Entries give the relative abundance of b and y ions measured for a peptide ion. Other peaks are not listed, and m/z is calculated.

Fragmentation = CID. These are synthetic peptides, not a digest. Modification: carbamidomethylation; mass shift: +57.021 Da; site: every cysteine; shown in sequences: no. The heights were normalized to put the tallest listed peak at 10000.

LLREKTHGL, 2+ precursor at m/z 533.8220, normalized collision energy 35
• 326.182=1300 [y3]
• 383.277=300 [b3]
• 420.738=200 [y7++]
• 427.230=600 [y4]
• 439.764=10000 [b7++]
• 468.275=3301 [b8++]
• 477.280=4500 [y8++]
• 512.319=900 [b4]
• 555.325=200 [y5]
• 640.414=1500 [b5]
• 684.367=200 [y6]
• 741.462=400 [b6]
• 840.469=300 [y7]
• 878.521=300 [b7]

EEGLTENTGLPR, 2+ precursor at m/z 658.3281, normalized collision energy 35
• 259.092=444 [b2]
• 272.172=10000 [y2]
• 316.114=444 [b3]
• 385.256=1555 [y3]
• 429.198=667 [b4]
• 442.277=3110 [y4]
• 444.233=333 [y8++]
• 500.775=444 [y9++]
• 529.285=889 [y10++]
• 530.246=667 [b5]
• 543.325=1777 [y5]
• 773.331=222 [b7]
• 786.410=3777 [y7]
• 874.379=333 [b8]
• 887.458=7891 [y8]
• 931.400=333 [b9]
• 1000.542=333 [y9]
• 1044.484=2444 [b10]
• 1057.564=1555 [y10]
• 1141.537=222 [b11]

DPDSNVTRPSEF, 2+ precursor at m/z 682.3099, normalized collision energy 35
• 295.129=200 [y2]
• 328.114=300 [b3]
• 382.161=100 [y3]
• 415.146=300 [b4]
• 479.214=7300 [y4]
• 529.189=400 [b5]
• 599.770=3101 [b11++]
• 624.796=600 [y11++]
• 628.257=2500 [b6]
• 635.315=1899 [y5]
• 729.305=1000 [b7]
• 736.362=3601 [y6]
• 835.431=900 [y7]
• 885.406=10000 [b8]
• 949.474=900 [y8]
• 1036.506=700 [y9]
• 1069.491=200 [b10]
• 1151.533=200 [y10]
• 1198.533=300 [b11]

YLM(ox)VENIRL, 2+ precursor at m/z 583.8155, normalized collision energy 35
• 277.155=2300 [b2]
• 288.203=3000 [y2]
• 401.287=1300 [y3]
• 424.190=5698 [b3]
• 445.742=7300 [y7++]
• 502.284=1899 [y8++]
• 515.330=3501 [y4]
• 518.268=6899 [b8++]
• 523.258=1899 [b4]
• 644.373=6699 [y5]
• 652.301=1300 [b5]
• 743.441=9800 [y6]
• 766.344=600 [b6]
• 879.428=1500 [b7]
• 890.476=10000 [y7]
• 1003.560=200 [y8]
• 1035.529=100 [b8]

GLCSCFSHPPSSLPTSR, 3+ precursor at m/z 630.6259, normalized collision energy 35
• 331.143=1250 [b3]
• 418.175=312 [b4]
• 460.251=1718 [y4]
• 471.256=2187 [y9++]
• 523.713=312 [b9++]
• 539.786=2813 [y10++]
• 572.239=312 [b10++]
• 578.206=469 [b5]
• 583.302=2031 [y11++]
• 615.755=625 [b11++]
• 656.836=2187 [y12++]
• 659.271=469 [b12++]
• 660.367=469 [y6]
• 715.813=1875 [b13++]
• 725.275=469 [b6]
• 736.851=2813 [y13++]
• 780.367=10000 [y14++]
• 812.307=781 [b7]
• 814.863=312 [b15++]
• 860.383=9214 [y15++]
• 941.505=156 [y9]
• 949.365=781 [b8]

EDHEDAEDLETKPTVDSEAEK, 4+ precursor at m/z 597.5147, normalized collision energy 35
• 245.077=100 [b2]
• 339.651=500 [y6++]
• 347.193=200 [y3]
• 389.185=200 [y7++]
• 413.646=700 [b7++]
• 439.709=200 [y8++]
• 445.221=100 [y12+++]
• 471.160=1300 [b8++]
• 476.235=200 [y4]
• 482.916=1600 [y13+++]
• 488.235=400 [y9++]
• 521.258=900 [y14+++]
• 527.702=3000 [b9++]
• 552.283=400 [y10++]
• 563.267=700 [y5]
• 564.272=800 [y15+++]
• 570.588=200 [b15+++]
• 602.806=900 [y11++]
• 626.205=100 [b5]
• 637.941=100 [b17+++]
• 642.747=300 [b11++]
• 667.328=10000 [y12++]
• 678.294=1899 [y6]
• 697.242=400 [b6]
• 706.794=200 [b12++]
• 714.994=400 [y19+++]
• 723.870=1899 [y13++]
• 753.336=100 [y20+++]
• 777.362=100 [y7]
• 781.383=2800 [y14++]
• 805.844=700 [b14++]
• 826.285=800 [b7]
• 845.905=300 [y15++]
• 855.379=500 [b15++]
• 912.892=200 [b16++]
• 941.312=1500 [b8]
• 975.463=1100 [y9]
• 1054.396=200 [b9]

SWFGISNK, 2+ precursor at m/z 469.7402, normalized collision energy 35
• 261.156=100 [y2]
• 274.119=5801 [b2]
• 333.184=200 [y6++]
• 348.188=1200 [y3]
• 421.187=1000 [b3]
• 426.224=200 [y7++]
• 461.272=700 [y4]
• 478.208=200 [b4]
• 518.293=2800 [y5]
• 591.293=600 [b5]
• 665.362=10000 [y6]
• 678.325=200 [b6]

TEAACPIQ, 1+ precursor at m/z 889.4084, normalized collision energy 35
• 302.135=200 [b3]
• 357.213=7100 [y3]
• 373.172=200 [b4]
• 517.244=3799 [y4]
• 533.202=2000 [b5]
• 588.281=900 [y5]
• 630.255=500 [b6]
• 659.318=2300 [y6]
• 743.339=10000 [b7]

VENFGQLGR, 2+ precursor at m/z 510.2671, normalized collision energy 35
• 175.119=400 [y1]
• 229.118=3899 [b2]
• 232.140=2000 [y2]
• 339.190=200 [y6++]
• 343.161=1801 [b3]
• 345.224=2300 [y3]
• 396.212=1801 [y7++]
• 460.733=800 [y8++]
• 473.283=1400 [y4]
• 490.230=2200 [b4]
• 530.305=7900 [y5]
• 547.251=400 [b5]
• 675.310=600 [b6]
• 677.373=3301 [y6]
• 788.394=700 [b7]
• 791.416=10000 [y7]
• 845.415=200 [b8]
• 920.458=400 [y8]

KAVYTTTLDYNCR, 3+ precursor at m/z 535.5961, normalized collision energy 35
• 175.119=217 [y1]
• 299.208=544 [b3]
• 306.632=1631 [y4++]
• 335.150=870 [y2]
• 364.145=2500 [y5++]
• 383.211=435 [b7++]
• 420.687=3152 [y6++]
• 439.753=1631 [b8++]
• 449.193=3914 [y3]
• 462.271=1196 [b4]
• 471.211=1087 [y7++]
• 497.266=3369 [b9++]
• 521.735=544 [y8++]
• 563.319=870 [b5]
• 572.259=217 [y9++]
• 578.798=1740 [b10++]
• 612.256=4783 [y4]
• 635.819=978 [b11++]
• 653.790=326 [y10++]
• 664.366=1087 [b6]
• 703.324=217 [y11++]
• 715.835=326 [b12++]
• 727.283=10000 [y5]
• 738.843=761 [y12++]
• 765.414=3804 [b7]
• 840.367=1196 [y6]
• 878.498=1522 [b8]
• 941.415=217 [y7]
• 993.525=1305 [b9]

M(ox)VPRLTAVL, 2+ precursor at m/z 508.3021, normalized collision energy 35
• 231.170=600 [y2]
• 247.111=800 [b2]
• 302.207=100 [y3]
• 357.702=100 [b6++]
• 393.221=2300 [b7++]
• 403.255=100 [y4]
• 442.755=10000 [b8++]
• 500.265=600 [b4]
• 613.349=300 [b5]
• 714.397=500 [b6]
• 769.493=2900 [y7]
• 785.434=3000 [b7]
• 884.502=1801 [b8]

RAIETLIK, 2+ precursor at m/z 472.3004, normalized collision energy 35
• 147.113=1899 [y1]
• 228.146=200 [b2]
• 235.640=100 [b4++]
• 260.197=2400 [y2]
• 341.230=900 [b3]
• 342.706=300 [b6++]
• 358.731=200 [y6++]
• 373.281=600 [y3]
• 394.250=100 [y7++]
• 399.248=300 [b7++]
• 571.320=2000 [b5]
• 603.371=200 [y5]
• 684.404=10000 [b6]
• 716.455=400 [y6]
• 787.492=600 [y7]
• 797.488=9302 [b7]

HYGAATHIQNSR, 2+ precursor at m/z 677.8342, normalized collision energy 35
• 301.130=5601 [b2]
• 358.151=500 [b3]
• 376.194=400 [y3]
• 428.225=300 [y7++]
• 429.188=1300 [b4]
• 463.744=300 [y8++]
• 500.225=900 [b5]
• 504.252=2200 [y4]
• 527.773=700 [y10++]
• 547.262=300 [b10++]
• 590.778=400 [b11++]
• 601.273=900 [b6]
• 609.305=9199 [y11++]
• 617.337=1801 [y5]
• 738.332=600 [b7]
• 754.395=2200 [y6]
• 851.416=900 [b8]
• 855.443=2200 [y7]
• 926.480=1600 [y8]
• 979.474=400 [b9]
• 997.517=900 [y9]
• 1054.539=10000 [y10]
• 1093.517=400 [b10]
• 1180.549=300 [b11]
• 1217.602=900 [y11]

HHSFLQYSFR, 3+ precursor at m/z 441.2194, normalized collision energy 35
• 175.119=200 [y1]
• 255.116=600 [b4++]
• 275.125=500 [b2]
• 286.645=1400 [y4++]
• 311.658=3000 [b5++]
• 322.187=700 [y2]
• 350.674=1600 [y5++]
• 362.157=2100 [b3]
• 375.688=10000 [b6++]
• 407.216=1000 [y6++]
• 409.219=3201 [y3]
• 457.219=3101 [b7++]
• 480.751=100 [y7++]
• 500.735=600 [b8++]
• 509.226=3000 [b4]
• 572.283=8999 [y4]
• 574.270=100 [b9++]
• 622.310=2400 [b5]
• 700.341=2000 [y5]
• 750.368=1200 [b6]